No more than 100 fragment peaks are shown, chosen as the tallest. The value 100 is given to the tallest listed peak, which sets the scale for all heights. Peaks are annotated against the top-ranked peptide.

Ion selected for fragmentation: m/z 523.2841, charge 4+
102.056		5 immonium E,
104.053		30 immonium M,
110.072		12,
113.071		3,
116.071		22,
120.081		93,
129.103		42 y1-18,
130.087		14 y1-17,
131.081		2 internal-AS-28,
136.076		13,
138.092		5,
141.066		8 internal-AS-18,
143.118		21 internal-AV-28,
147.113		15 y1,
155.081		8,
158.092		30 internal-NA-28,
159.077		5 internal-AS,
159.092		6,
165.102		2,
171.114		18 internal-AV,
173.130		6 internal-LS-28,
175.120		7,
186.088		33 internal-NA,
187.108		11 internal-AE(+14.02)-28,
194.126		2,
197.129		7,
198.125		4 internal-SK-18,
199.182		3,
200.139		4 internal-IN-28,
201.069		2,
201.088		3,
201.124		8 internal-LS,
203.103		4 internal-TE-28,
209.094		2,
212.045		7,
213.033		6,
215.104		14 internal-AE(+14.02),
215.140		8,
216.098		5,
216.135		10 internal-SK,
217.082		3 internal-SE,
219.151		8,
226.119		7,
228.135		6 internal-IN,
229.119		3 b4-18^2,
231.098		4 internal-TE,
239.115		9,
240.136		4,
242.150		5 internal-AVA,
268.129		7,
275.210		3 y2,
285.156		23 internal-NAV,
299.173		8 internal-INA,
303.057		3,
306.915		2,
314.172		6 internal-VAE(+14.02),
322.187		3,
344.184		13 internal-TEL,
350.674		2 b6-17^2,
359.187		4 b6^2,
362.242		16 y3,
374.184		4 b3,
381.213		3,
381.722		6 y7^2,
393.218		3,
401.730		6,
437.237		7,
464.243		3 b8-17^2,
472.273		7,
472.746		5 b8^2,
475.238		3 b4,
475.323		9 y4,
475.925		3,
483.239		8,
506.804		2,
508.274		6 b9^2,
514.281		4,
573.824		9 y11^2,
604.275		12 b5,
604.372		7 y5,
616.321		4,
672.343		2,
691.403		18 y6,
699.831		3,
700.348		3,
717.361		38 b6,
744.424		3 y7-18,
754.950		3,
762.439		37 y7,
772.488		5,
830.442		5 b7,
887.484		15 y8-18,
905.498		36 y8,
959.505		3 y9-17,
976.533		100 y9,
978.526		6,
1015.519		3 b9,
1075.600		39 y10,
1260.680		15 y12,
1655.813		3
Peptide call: MNKTELINAVAE(+14.02)ASELSKK 0.90
Mods: methylation on E12
Monoisotopic mass: 2089.1089 Da
Mass error: -0.8 ppm
Bonds covered: 16 of 18
Measured neutral mass: 2089.107 Da

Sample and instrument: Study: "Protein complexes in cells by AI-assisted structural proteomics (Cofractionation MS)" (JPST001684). Sampled organism(s): Bacillus subtilis subsp. subtilis str. 168. Recorded for this sample: strain: 168. Digested with trypsin. The mass spectrometer used for acquisition was Q Exactive.